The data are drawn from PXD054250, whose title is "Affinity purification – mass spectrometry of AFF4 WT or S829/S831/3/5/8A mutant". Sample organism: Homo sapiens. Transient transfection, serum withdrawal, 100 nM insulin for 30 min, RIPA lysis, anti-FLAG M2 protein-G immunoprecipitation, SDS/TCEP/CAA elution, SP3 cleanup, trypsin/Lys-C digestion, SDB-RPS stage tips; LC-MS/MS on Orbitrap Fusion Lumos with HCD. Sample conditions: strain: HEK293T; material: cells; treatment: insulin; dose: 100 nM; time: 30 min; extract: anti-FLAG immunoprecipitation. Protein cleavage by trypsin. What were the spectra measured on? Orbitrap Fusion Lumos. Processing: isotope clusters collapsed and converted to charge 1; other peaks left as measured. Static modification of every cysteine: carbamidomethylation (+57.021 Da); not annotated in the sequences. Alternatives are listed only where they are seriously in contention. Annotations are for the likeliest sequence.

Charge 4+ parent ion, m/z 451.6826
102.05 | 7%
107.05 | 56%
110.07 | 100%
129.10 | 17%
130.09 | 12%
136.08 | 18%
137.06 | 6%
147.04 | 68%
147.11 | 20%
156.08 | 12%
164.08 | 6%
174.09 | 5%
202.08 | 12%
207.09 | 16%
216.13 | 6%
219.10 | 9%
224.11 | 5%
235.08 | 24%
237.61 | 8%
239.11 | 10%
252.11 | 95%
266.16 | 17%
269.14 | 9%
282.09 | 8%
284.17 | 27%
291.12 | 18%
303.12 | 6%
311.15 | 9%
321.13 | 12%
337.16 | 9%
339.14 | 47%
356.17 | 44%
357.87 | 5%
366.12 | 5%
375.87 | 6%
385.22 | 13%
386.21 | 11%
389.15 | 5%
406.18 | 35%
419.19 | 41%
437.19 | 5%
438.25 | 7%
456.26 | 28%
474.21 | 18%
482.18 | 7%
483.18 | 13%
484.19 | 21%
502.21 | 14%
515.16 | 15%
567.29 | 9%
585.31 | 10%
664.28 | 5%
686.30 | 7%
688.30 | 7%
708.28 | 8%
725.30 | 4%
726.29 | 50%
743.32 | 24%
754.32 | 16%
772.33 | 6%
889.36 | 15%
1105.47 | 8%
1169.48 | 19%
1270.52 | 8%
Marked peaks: {"147.11": "y1 +K", "129.10": "y1-H2O", "130.09": "y1-NH3", "474.21": "y10-H2O++", "136.08": "imm. Y"}
Possible identities:
1) MGGGGAM[Oxidation]NM[Oxidation]GDPYGSGGQK [35%]
2) M[Oxidation]GGGGAM[Oxidation]NMGDPYGSGGQK [15%]
3) M[Oxidation]GGGGAMNM[Oxidation]GDPYGSGGQK [10%]
Positional isomers that this scan does not fully resolve.
Precursor neutral mass: 1802.701 Da